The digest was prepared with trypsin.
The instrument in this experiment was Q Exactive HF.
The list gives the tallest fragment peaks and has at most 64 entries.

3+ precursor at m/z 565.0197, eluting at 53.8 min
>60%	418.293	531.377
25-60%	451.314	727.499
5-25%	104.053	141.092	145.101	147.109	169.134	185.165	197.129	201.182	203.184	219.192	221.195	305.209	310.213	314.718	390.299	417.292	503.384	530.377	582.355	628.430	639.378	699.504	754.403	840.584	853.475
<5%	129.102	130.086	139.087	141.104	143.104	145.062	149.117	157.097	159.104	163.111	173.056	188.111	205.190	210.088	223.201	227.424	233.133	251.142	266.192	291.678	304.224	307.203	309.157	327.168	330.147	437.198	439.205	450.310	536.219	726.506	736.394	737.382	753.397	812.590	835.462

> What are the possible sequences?
1. [iTRAQ8plex]-LIPVLVN[Deamidated]GMK[iTRAQ8plex] (0.99)

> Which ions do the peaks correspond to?
531.377: b2
418.293: b1
727.499: b4
451.314: y1
754.403: y4
197.129: int. PV
169.134: int. PV-CO
639.378: y3
305.209: whole tag
104.053: imm. M
699.504: a4
503.384: a2
840.584: b5
390.299: a1
628.430: b3
310.213: int. IPV
582.355: y2
853.475: y5
737.382: y4-NH3
736.394: y4-H2O
812.590: a5
173.056: int. N[Deamidated]G
291.678: y2 2+

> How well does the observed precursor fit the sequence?
From the calculated m/z, 565.0229, an error of -5.7 ppm follows.

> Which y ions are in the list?
y1, y2, y3, y4 and y5.

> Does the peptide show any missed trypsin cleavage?
None.